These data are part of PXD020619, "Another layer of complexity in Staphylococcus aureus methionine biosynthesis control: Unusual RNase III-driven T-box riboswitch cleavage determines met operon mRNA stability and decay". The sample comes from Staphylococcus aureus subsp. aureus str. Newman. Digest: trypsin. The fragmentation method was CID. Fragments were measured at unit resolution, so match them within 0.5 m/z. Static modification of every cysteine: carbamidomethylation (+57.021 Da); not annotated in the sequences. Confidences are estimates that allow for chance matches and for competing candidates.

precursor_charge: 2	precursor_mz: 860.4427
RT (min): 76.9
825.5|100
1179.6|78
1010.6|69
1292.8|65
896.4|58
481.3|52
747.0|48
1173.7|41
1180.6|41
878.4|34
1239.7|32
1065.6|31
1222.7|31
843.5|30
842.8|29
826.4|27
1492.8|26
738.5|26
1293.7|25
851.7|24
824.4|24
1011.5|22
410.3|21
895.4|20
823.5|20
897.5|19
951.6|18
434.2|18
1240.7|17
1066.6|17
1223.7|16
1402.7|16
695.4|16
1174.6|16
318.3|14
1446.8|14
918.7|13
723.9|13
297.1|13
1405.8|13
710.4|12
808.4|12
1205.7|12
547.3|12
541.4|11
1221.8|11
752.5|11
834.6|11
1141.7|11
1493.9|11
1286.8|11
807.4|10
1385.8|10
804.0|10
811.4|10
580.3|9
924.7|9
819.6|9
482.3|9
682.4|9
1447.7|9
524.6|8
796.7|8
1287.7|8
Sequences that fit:
* NISIINNQQDVYYK(+8): high
Elemental formula: C70[13C]6H118N18[15N]2O25; Precursor error: -0.6 ppm; Bond coverage: 11 of 13; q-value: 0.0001; Protein's organism: Staphylococcus aureus; Precursor neutral mass: 1718.871 Da; Order taken from the database: N1-I2, Y13-K14
Fragment assignments:
y2	318.3
y3	481.3
y4	580.3
y5	695.4
y6	823.5
y7	951.6
y8	1065.6
y9	1179.6
y10	1292.8
y11	1405.8
y12	1492.8
y12^2	747.0
b5	541.4
b11	1239.7
b12	1402.7
b4-H2O	410.3
b7-NH3	752.5
b11-NH3	1222.7
b12-NH3	1385.8
precursor-H2O^2	851.7
y3+i	482.3
y8+i	1066.6
y9+i	1180.6
b11-NH3+i	1223.7
b11+i	1240.7
y10+i	1293.7
y12+i	1493.9